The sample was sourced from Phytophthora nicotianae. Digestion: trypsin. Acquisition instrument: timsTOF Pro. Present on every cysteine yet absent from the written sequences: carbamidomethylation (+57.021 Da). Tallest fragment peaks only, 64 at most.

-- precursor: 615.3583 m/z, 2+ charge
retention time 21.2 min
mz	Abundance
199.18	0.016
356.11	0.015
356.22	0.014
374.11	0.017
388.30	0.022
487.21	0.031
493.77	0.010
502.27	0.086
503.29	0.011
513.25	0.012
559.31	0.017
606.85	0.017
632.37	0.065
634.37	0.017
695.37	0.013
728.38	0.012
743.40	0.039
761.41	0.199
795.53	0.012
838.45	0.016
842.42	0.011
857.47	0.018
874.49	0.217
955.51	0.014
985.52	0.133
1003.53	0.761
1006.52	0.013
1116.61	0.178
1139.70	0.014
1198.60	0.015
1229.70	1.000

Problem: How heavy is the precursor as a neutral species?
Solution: Taking the proton mass 1.00728 off the m/z and then multiplying by 2 gives 1228.702 Da.

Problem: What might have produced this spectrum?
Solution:
1. LIELEEDLKK	very strong, 99%

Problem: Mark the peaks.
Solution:
parent	1229.70
y_8	1003.53
y_7	874.49
y_6	761.41
y_9	1116.61
y_8-H2O	985.52
y_8++	502.27
y_5	632.37
y_6-H2O	743.40
int(LEED)	487.21
y_3	388.30
y_7-NH3	857.47
parent-NH3++	606.85
a_2	199.18
b_8	955.51
b_3	356.22
b_7	842.42

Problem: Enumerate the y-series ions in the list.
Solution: y3, y5, y6, y7, y8 and y9.

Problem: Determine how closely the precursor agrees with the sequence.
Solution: A theoretical m/z of 615.3530 puts the error at +8.6 ppm.

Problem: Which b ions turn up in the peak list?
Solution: b3, b7 and b8.

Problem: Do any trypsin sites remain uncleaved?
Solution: 1 in total, after K9.